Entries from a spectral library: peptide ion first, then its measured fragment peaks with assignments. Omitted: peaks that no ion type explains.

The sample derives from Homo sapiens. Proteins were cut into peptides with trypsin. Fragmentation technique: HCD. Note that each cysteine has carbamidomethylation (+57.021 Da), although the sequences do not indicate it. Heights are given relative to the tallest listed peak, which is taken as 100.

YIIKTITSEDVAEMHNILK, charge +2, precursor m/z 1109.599
129.103 / 50 (y1-H2O)
136.076 / 22 (immonium Y)
242.187 / 53 (y2-H2O)
249.161 / 63 (a2)
277.156 / 100 (b2)
390.240 / 25 (b3)
487.325 / 20 (y4)
518.337 / 18 (b4)
601.373 / 34 (b5-H2O)
619.383 / 54 (b5)
624.385 / 25 (y5)
714.454 / 44 (b6-H2O)
732.467 / 25 (b6)
755.427 / 24 (y6)
833.525 / 15 (b7)
884.471 / 17 (y7)
914.981 / 48 (y16^2+)
923.467 / 27 (b16^2+)
955.502 / 29 (y8)
971.520 / 58 (y17^2+)
979.999 / 37 (b17^2+)
1036.553 / 20 (b18^2+)
1054.570 / 25 (y9)
1100.581 / 38 (precursor-H2O^2+)
1169.610 / 31 (y10)
1298.649 / 20 (y11)
1385.675 / 57 (y12)
1486.730 / 100 (y13)
1599.814 / 63 (y14)
1700.871 / 81 (y15)
1828.958 / 25 (y16)
Reliability: very high

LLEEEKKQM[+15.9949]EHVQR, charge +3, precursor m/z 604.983
175.120 / 17 (y1)
199.182 / 100 (a2)
227.177 / 31 (b2)
243.135 / 6 (LE internal)
303.179 / 16 (y2)
372.180 / 5 (LEE internal)
402.250 / 20 (y3)
539.309 / 27 (y4)
567.287 / 13 (y13^3+)
568.323 / 13 (y9-CH4SO^2+)
600.321 / 18 (y9^2+)
664.849 / 7 (y10^2+)
668.350 / 12 (y5)
697.369 / 6 (y11-CH4SO^2+)
697.867 / 7 (y11-CH4SO^2+ isotope)
720.364 / 11 (y11-H2O^2+)
729.363 / 11 (y11^2+)
729.862 / 11 (y11^2+ isotope)
751.390 / 17 (y6-CH4SO)
761.889 / 27 (y12-CH4SO^2+)
784.879 / 11 (y12-H2O^2+)
785.376 / 16 (y12-NH3^2+)
793.892 / 28 (y12^2+)
818.427 / 14 (y13-CH4SO^2+)
850.431 / 7 (y13^2+)
879.449 / 28 (y7-CH4SO)
1007.547 / 16 (y8-CH4SO)
1071.529 / 4 (y8)
Reliability: very high

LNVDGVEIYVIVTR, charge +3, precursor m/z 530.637
136.076 / 73 (immonium Y)
175.120 / 13 (y1)
185.166 / 9 (VI-CO internal)
211.109 / 4 (b2-NH3)
213.160 / 7 (VI internal)
228.135 / 16 (b2)
235.145 / 12 (YV-CO internal)
259.141 / 10 (y2-NH3)
263.140 / 7 (YV internal)
272.125 / 6 (VDG internal)
276.168 / 12 (y2)
286.141 / 4 (GVE internal)
358.209 / 3 (y3-NH3)
375.237 / 44 (y3)
401.166 / 5 (DGVE internal)
488.321 / 100 (y4)
499.253 / 5 (b5)
581.294 / 5 (b6-NH3)
587.390 / 70 (y5)
598.321 / 8 (b6)
710.339 / 12 (b7-NH3)
727.365 / 19 (b7)
750.454 / 53 (y6)
823.425 / 6 (b8-NH3)
840.449 / 10 (b8)
863.538 / 11 (y7)
992.584 / 7 (y8)
Reliability: very high

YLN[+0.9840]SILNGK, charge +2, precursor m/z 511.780
129.102 / 4 (y1-H2O)
130.086 / 1 (y1-NH3)
136.075 / 100 (immonium Y)
147.113 / 3 (y1)
175.071 / 1 (N[+0.9840]S-CO internal)
203.066 / 1 (N[+0.9840]S internal)
204.134 / 11 (y2)
249.159 / 87 (a2)
277.154 / 11 (b2)
298.139 / 8 (LN[+0.9840]S-H2O internal)
301.150 / 6 (y3-NH3)
316.149 / 9 (LN[+0.9840]S internal)
318.177 / 14 (y3)
414.233 / 5 (y4-NH3)
429.234 / 4 (LN[+0.9840]SI internal)
431.260 / 10 (y4)
544.344 / 4 (y5)
614.347 / 1 (y6-NH3)
631.377 / 8 (y6)
728.394 / 3 (y7-H2O)
729.377 / 12 (y7-NH3)
746.403 / 56 (y7)
842.454 / 2 (y8-NH3)
859.485 / 11 (y8)
Reliability: high